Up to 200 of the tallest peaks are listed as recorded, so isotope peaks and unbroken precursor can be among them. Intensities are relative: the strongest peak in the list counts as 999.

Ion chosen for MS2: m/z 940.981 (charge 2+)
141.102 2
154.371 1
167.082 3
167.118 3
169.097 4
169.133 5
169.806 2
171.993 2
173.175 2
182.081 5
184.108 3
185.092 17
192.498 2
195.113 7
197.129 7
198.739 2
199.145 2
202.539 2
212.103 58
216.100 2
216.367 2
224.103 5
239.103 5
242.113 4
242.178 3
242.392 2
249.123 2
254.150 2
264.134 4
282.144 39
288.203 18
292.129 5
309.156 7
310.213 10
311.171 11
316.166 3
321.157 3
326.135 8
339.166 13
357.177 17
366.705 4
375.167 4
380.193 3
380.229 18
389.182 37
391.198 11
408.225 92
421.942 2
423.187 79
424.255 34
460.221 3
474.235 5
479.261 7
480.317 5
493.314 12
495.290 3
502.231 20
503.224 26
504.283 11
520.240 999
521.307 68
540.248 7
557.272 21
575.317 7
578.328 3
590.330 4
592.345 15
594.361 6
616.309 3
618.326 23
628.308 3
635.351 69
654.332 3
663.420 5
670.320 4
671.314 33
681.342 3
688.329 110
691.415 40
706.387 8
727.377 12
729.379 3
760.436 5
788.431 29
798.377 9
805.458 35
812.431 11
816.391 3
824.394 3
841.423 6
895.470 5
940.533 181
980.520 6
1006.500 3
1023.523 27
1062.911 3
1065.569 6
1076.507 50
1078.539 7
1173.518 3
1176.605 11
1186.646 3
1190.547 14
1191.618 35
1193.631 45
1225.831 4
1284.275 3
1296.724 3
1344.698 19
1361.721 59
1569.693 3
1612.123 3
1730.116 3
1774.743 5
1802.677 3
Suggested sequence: AVPNPVINPYQPAPPSGY [90%]
Modified residues: none; Molecular formula: C88H129N21O25; Share of listed intensity explained: 78%; Cleavages seen: 11 of 17; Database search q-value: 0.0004; Protein match: Polyadenylate-binding protein 1 (Pabpc1, P29341); Position in protein: 391-408; Protein's organism: Mus musculus; Cleavage: one end was not made by the enzyme; Order not fixed by the main ion series: A1-P5, P9-Y10, P12-A13
Interpreted peaks: y1 at 182.081; y2 at 239.103; y3 at 326.135; y4 at 423.187; y5 at 520.240; y7 at 688.329; y8 at 816.391; y10 at 1076.507; y11 at 1190.547; b5 at 479.261; b6 at 578.328; b7 at 691.415; b8 at 805.458; b10 at 1065.569; b11 at 1193.631; b13 at 1361.721; y5-H2O at 502.231; y7-H2O at 670.320; y8-H2O at 798.377; y11-NH3 at 1173.518; b8-NH3 at 788.431; b11-NH3 at 1176.605; b13-NH3 at 1344.698; a7 at 663.420; internal PA-CO at 141.102; internal PS-H2O at 167.082; internal PP-CO at 167.118; internal PA at 169.097; internal VP-CO at 169.133; internal PN-CO at 184.108; internal PS at 185.092; internal PP at 195.113; internal VP at 197.129; internal PN at 212.103; internal PSG-H2O at 224.103; internal PSG at 242.113; internal YQ-CO at 264.134; internal PPS at 282.144; internal YQ at 292.129; internal PNP at 309.156; internal PVI at 310.213; internal VPN at 311.171; internal PPSG at 339.166; internal NPY at 375.167; internal PYQ at 389.182; internal VPNP at 408.225; internal NPVI at 424.255; internal YQPA at 460.221; internal NPYQ at 503.224; internal PNPVI at 521.307; internal PYQPA at 557.272; internal PNPVIN at 635.351

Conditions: The sample was obtained from Mus musculus. Sample conditions: material: RNA pull-down eluate from differentiated neuronal cell lysate; extract: desthiobiotinylated RNA affinity purification. Protease: trypsin. Spectra from Q Exactive HF. Multiply charged fragments may be listed at their singly charged m/z, since the data were charge-deconvoluted.